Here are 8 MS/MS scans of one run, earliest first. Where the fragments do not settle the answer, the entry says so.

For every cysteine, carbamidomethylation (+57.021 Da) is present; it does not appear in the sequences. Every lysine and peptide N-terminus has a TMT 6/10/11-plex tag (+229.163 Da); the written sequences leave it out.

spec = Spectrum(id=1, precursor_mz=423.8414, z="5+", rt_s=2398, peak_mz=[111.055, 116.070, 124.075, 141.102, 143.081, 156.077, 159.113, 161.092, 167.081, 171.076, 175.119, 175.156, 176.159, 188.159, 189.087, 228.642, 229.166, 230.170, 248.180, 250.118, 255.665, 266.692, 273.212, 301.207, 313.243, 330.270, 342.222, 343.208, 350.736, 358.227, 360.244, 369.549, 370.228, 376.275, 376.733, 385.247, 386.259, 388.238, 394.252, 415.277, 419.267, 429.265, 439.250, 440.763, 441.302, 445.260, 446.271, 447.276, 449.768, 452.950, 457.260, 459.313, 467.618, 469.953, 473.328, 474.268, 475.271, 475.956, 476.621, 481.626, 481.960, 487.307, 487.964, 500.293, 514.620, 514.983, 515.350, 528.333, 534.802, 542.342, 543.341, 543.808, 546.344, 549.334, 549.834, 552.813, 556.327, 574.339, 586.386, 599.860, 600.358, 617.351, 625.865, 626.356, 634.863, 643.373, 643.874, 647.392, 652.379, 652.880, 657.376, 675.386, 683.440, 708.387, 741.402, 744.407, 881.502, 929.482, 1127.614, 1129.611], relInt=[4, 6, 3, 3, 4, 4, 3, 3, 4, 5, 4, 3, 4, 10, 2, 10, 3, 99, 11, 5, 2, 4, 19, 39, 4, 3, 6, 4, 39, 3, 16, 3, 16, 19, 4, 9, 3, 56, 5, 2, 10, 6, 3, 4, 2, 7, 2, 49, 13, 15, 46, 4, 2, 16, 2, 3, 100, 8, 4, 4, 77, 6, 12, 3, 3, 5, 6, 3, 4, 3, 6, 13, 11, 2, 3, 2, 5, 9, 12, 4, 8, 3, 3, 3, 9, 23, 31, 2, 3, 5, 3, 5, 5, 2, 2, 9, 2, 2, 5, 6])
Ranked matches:
#1 ASSVSTKES[Phospho]PARK [90%]
#2 ASSVST[Phospho]KESPARK [5%]
Fragment assignments for the first candidate:
| m/z | ion |
|---|---|
| 161.092 | internal ST-CO |
| 171.076 | internal ST-H2O |
| 189.087 | internal ST |
| 230.170 | whole tag |
| 266.692 | y2^2 |
| 273.212 | a1 |
| 301.207 | b1 |
| 342.222 | y4-NH3^2 |
| 350.736 | y4^2 |
| 360.244 | a2 |
| 370.228 | b2-H2O |
| 376.275 | y1 |
| 385.247 | y5-H3PO4^2 |
| 388.238 | b2 |
| 441.302 | internal TK-H2O |
| 447.276 | a3 |
| 449.768 | y6-H3PO4^2 |
| 457.260 | b3-H2O |
| 459.313 | internal TK |
| 475.271 | b3 |
| 487.307 | internal KE |
| 514.620 | y9^3 |
| 515.350 | y2-NH3 |
| 546.344 | a4 |
| 556.327 | b4-H2O |
| 574.339 | b4 |
| 586.386 | y3-NH3 |
| 675.386 | internal STKE |
| 683.440 | y4-NH3 |
| 744.407 | b6-H2O |

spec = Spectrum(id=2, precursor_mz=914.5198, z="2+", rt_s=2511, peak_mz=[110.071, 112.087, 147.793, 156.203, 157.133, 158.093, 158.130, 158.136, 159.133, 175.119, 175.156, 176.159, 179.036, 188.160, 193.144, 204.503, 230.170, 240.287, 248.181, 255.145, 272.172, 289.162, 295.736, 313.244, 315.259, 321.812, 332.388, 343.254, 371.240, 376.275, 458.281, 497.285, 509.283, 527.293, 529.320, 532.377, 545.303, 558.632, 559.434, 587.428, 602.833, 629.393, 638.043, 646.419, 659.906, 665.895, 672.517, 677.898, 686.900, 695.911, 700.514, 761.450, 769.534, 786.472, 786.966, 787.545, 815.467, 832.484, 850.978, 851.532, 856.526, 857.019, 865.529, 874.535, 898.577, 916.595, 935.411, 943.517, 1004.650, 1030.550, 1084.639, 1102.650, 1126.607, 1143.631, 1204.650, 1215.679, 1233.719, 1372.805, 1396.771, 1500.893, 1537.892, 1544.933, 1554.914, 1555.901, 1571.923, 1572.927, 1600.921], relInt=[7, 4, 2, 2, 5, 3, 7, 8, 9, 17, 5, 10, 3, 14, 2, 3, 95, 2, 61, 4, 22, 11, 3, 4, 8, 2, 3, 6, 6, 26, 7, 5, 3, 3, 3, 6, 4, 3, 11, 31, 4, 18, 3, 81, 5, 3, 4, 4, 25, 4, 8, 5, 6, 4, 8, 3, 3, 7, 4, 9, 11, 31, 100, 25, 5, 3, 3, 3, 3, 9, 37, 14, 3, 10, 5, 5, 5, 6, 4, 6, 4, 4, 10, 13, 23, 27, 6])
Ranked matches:
#1 KLS[Phospho]EADNRK [99%]
Fragment assignments:
| m/z | ion |
|---|---|
| 112.087 | imm. R-NH3 |
| 230.170 | whole tag |
| 376.275 | y1 |
| 532.377 | y2 |
| 559.434 | a1 |
| 587.428 | b1 |
| 629.393 | y3-NH3 |
| 646.419 | y3 |
| 672.517 | a2 |
| 677.898 | b8-H3PO4^2 |
| 700.514 | b2 |
| 761.450 | y4 |
| 769.534 | b3-H3PO4 |
| 832.484 | y5 |
| 865.529 | precursor-H3PO4^2 |
| 898.577 | b4-H3PO4 |
| 943.517 | y6-H2O |
| 1030.550 | y7-H3PO4 |
| 1084.639 | b6-H3PO4 |
| 1143.631 | y8-H3PO4 |

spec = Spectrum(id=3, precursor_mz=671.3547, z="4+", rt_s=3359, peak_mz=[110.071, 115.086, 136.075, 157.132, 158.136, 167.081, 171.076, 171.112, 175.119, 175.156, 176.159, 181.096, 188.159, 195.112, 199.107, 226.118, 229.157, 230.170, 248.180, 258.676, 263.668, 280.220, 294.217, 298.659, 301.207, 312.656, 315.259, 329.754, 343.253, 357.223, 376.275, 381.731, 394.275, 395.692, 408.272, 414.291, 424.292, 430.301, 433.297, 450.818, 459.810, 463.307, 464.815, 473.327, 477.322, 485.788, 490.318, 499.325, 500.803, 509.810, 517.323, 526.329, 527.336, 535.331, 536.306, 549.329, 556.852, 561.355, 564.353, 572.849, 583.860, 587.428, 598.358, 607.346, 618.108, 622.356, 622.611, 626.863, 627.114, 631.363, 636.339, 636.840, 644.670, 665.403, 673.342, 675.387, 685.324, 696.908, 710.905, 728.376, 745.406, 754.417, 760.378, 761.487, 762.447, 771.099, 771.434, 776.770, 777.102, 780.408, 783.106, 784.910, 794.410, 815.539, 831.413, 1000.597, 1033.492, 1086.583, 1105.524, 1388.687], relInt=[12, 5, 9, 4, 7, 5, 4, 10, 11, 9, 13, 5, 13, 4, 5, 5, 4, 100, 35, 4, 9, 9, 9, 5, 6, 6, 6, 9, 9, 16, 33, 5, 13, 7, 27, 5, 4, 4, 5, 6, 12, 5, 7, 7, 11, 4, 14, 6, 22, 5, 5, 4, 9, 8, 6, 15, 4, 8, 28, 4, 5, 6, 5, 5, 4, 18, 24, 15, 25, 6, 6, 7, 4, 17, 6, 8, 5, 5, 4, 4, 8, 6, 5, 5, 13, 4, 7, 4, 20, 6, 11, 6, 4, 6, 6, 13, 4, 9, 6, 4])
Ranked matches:
#1 IACKS[Phospho]PPPESVDTPTSTK [99%]
Fragment assignments:
| m/z | ion |
|---|---|
| 230.170 | whole tag |
| 315.259 | a1 |
| 343.253 | b1 |
| 376.275 | y1 |
| 381.731 | y5^2 |
| 414.291 | b2 |
| 477.322 | y2 |
| 500.803 | b5-H3PO4^2 |
| 549.329 | b6-H3PO4^2 |
| 564.353 | y3 |
| 665.403 | y4 |
| 710.905 | b9-H3PO4^2 |
| 754.417 | b10-H3PO4^2 |
| 762.447 | y5 |
| 794.410 | b10-H2O^2 |
| 1000.597 | b5-H3PO4 |

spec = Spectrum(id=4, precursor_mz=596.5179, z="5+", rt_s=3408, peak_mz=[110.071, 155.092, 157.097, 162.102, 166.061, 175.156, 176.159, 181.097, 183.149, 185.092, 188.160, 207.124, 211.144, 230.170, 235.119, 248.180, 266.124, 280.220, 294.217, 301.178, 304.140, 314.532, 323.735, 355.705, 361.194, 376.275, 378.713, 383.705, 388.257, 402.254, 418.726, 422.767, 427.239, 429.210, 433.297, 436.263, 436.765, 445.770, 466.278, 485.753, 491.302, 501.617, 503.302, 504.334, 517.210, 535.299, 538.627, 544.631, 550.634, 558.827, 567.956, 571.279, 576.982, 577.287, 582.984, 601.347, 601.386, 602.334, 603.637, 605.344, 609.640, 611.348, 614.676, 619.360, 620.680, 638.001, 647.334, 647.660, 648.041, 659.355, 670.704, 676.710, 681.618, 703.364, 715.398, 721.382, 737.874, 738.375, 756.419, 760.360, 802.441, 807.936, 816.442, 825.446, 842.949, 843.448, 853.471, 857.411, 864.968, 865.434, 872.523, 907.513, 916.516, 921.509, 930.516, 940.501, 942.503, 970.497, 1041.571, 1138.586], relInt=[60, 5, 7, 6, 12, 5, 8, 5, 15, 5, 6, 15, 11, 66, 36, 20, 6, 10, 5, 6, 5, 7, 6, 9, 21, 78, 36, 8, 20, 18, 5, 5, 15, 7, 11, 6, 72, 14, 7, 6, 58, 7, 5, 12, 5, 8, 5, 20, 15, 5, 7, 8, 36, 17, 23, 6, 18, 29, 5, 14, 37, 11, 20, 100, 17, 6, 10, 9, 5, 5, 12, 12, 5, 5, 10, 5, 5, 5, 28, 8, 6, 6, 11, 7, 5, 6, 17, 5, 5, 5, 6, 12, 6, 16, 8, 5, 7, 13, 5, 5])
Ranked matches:
#1 KSES[Phospho]PFRETEPLVSPHQDK [98%]
Fragment assignments:
| m/z | ion |
|---|---|
| 110.071 | imm. H |
| 157.097 | internal SP-CO |
| 183.149 | internal PL-CO |
| 185.092 | internal SP |
| 207.124 | internal PH-CO |
| 211.144 | internal PL |
| 230.170 | whole tag |
| 235.119 | internal PH |
| 266.124 | internal HQ |
| 294.217 | b1^2 |
| 301.178 | y3-H2O^2 |
| 376.275 | y1 |
| 378.713 | y4^2 |
| 402.254 | b3^2 |
| 418.726 | y5-NH3^2 |
| 427.239 | y5^2 |
| 436.765 | b4-H3PO4^2 |
| 485.753 | b4^2 |
| 491.302 | y2 |
| 558.827 | b6-H3PO4^2 |
| 577.287 | b10^3 |
| 601.347 | y3-H2O |
| 602.334 | y3-NH3 |
| 609.640 | b11^3 |
| 619.360 | y3 |
| 647.334 | b12^3 |
| 756.419 | y4 |
| 760.360 | internal PFRETE |
| 816.442 | b10-H3PO4^2 |
| 853.471 | y5 |
| 864.968 | b11-H3PO4^2 |
| 865.434 | b10^2 |
| 872.523 | b4-H3PO4 |
| 921.509 | b12-H3PO4^2 |
| 940.501 | y6 |
| 942.503 | a4 |
| 970.497 | b4 |

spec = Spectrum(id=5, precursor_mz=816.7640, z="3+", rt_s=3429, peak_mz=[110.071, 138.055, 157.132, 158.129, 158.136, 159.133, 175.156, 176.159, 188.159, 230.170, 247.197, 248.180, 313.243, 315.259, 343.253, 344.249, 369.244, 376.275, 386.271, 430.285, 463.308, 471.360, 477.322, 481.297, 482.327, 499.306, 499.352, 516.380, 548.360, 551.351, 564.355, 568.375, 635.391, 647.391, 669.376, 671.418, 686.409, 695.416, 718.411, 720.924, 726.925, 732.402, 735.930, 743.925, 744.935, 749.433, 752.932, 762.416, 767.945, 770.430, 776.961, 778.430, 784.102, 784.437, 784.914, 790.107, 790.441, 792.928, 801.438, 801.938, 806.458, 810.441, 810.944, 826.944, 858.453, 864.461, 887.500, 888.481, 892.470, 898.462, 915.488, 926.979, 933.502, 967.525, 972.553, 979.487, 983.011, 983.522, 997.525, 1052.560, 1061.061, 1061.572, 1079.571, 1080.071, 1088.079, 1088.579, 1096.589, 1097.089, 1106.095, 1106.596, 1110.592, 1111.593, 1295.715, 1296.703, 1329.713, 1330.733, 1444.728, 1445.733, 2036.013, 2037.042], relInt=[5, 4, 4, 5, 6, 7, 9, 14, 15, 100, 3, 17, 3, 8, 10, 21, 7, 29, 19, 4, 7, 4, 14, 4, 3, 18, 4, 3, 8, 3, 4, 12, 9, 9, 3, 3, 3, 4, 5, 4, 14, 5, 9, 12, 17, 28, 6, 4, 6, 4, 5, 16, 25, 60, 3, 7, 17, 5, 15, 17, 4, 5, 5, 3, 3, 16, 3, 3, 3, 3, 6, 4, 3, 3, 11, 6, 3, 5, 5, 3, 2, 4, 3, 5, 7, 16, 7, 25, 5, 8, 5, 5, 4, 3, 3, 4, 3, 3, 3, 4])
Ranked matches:
#1 RLS[Phospho]MSEVKDDNSATK [75%]
#2 RLSMS[Phospho]EVKDDNSATK [25%]
Fragment assignments for the first candidate:
| m/z | ion |
|---|---|
| 230.170 | whole tag |
| 376.275 | y1 |
| 386.271 | b1 |
| 471.360 | a2 |
| 477.322 | y2 |
| 482.327 | b2-NH3 |
| 499.352 | b2 |
| 548.360 | y3 |
| 568.375 | b3-H3PO4 |
| 635.391 | y4 |
| 686.409 | b8-H3PO4^2 |
| 718.411 | y9^2 |
| 732.402 | y5-NH3 |
| 743.925 | b9-H3PO4^2 |
| 749.433 | y5 |
| 784.102 | precursor-H3PO4^3 |
| 784.437 | precursor-H3PO4^3 M+1 |
| 801.438 | b10-H3PO4^2 |
| 801.938 | b10-H3PO4^2 M+1 |
| 858.453 | b11-H3PO4^2 |
| 864.461 | y6 |
| 915.488 | b6-H3PO4 |
| 979.487 | y7 |
| 983.011 | y14-H3PO4^2 |

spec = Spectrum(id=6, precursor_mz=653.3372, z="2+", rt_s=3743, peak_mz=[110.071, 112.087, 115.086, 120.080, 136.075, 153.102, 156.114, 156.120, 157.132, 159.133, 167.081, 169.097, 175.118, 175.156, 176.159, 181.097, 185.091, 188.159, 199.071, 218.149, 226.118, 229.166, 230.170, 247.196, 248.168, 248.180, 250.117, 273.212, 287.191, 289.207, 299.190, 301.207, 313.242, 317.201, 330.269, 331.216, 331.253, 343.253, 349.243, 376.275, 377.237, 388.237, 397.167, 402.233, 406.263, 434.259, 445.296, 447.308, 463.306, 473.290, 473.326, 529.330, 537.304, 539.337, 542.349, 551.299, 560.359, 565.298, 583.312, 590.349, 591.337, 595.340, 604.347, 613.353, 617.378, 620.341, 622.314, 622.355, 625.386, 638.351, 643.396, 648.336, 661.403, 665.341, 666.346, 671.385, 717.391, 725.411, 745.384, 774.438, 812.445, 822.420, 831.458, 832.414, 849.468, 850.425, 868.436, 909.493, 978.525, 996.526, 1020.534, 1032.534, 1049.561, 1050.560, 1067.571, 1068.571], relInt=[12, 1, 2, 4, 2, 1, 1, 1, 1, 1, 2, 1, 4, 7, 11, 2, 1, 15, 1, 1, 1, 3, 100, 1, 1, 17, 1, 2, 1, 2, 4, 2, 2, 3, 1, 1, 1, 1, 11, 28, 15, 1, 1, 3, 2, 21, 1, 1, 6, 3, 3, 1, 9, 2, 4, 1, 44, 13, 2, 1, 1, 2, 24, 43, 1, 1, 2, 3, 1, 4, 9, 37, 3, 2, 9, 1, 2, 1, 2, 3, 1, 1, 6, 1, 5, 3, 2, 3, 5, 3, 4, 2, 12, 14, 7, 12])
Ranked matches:
#1 FGMT[Phospho]PSK [99%]
Fragment assignments:
| m/z | ion |
|---|---|
| 120.080 | imm. F |
| 230.170 | whole tag |
| 349.243 | a1 |
| 376.275 | y1 |
| 377.237 | b1 |
| 406.263 | a2 |
| 434.259 | b2 |
| 445.296 | y2-H2O |
| 463.306 | y2 |
| 537.304 | a3 |
| 542.349 | y3-H2O |
| 560.359 | y3 |
| 565.298 | b3 |
| 604.347 | precursor-H3PO4^2 |
| 643.396 | y4-H3PO4 |
| 648.336 | b4-H3PO4 |
| 745.384 | b5-H3PO4 |
| 774.438 | y5-H3PO4 |
| 831.458 | y6-H3PO4 |
| 832.414 | b6-H3PO4 |

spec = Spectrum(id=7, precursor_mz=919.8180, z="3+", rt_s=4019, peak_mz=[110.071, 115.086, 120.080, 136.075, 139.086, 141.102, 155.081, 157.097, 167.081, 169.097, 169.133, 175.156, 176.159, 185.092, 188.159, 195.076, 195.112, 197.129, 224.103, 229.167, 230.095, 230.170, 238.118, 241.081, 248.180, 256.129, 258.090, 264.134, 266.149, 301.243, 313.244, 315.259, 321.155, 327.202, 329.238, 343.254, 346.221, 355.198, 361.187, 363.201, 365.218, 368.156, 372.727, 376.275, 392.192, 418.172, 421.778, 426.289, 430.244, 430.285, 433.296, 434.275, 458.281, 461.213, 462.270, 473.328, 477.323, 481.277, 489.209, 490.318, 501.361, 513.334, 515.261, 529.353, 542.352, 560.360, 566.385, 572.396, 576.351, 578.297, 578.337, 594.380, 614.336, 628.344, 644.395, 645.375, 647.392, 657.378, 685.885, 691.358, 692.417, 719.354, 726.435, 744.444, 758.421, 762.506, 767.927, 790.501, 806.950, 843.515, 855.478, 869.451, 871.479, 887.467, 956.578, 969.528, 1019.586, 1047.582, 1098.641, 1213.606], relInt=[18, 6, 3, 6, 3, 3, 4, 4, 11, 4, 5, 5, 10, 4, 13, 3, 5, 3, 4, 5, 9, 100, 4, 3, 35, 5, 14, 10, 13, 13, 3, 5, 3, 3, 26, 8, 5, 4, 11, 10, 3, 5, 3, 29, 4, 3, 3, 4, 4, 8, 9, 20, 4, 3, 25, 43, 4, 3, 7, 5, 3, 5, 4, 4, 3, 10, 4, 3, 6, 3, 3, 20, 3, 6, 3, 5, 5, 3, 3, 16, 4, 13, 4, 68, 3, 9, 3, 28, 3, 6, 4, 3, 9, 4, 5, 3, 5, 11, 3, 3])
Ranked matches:
#1 VPPAPVPCPPPS[Phospho]PGPSAVPSSPK [90%]
#2 VPPAPVPCPPPSPGPS[Phospho]AVPSSPK [5%]
Fragment assignments for the first candidate:
| m/z | ion |
|---|---|
| 230.170 | whole tag |
| 238.118 | internal PSA-H2O |
| 256.129 | internal PSA |
| 266.149 | internal PPA |
| 301.243 | a1 |
| 329.238 | b1 |
| 355.198 | internal PSAV |
| 363.201 | internal PPAP |
| 365.218 | internal PAPV |
| 372.727 | y5^2 |
| 376.275 | y1 |
| 426.289 | b2 |
| 462.270 | internal PPAPV |
| 473.328 | y2 |
| 542.352 | y3-H2O |
| 560.360 | y3 |
| 566.385 | a4 |
| 578.337 | y10^2 |
| 594.380 | b4 |
| 647.392 | y4 |
| 726.435 | y5-H2O |
| 744.444 | y5 |
| 758.421 | y14-H3PO4^2 |
| 762.506 | a6 |
| 790.501 | b6 |
| 806.950 | y15-H3PO4^2 |
| 843.515 | y6 |
| 1019.586 | a8 |
| 1047.582 | b8 |
| 1098.641 | y9 |

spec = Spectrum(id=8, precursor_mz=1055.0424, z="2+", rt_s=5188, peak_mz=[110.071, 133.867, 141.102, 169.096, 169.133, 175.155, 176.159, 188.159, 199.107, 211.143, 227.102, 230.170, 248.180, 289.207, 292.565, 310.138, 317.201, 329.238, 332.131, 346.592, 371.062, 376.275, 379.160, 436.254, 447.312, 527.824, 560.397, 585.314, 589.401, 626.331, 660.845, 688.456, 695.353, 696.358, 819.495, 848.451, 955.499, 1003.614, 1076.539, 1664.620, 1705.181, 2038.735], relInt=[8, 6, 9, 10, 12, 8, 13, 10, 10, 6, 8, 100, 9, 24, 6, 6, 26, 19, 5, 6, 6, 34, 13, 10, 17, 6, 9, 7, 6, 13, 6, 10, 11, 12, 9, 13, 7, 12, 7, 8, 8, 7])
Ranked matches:
#1 SPPDS[Phospho]PTDALMQLAK [95%]
#2 SPPDSPT[Phospho]DALMQLAK [5%]
Fragment assignments for the first candidate:
| m/z | ion |
|---|---|
| 230.170 | whole tag |
| 289.207 | a1 |
| 310.138 | internal PPD |
| 317.201 | b1 |
| 376.275 | y1 |
| 447.312 | y2 |
| 560.397 | y3 |
| 626.331 | b4 |
| 688.456 | y4 |
| 695.353 | b5-H3PO4 |
| 819.495 | y5 |
| 1003.614 | y7 |

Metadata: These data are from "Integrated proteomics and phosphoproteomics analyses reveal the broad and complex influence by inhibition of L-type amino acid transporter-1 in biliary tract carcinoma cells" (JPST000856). The specimen is from Homo sapiens. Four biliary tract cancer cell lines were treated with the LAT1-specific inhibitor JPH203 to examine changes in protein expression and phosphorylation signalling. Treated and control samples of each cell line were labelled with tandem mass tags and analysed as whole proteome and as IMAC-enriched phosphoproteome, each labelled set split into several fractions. Sample conditions: strain: KKU-213; material: biliary tract cancer cells; extract: IMAC phosphopeptide enrichment. The proteins had been digested by trypsin. The experiment used Q Exactive as its mass spectrometer.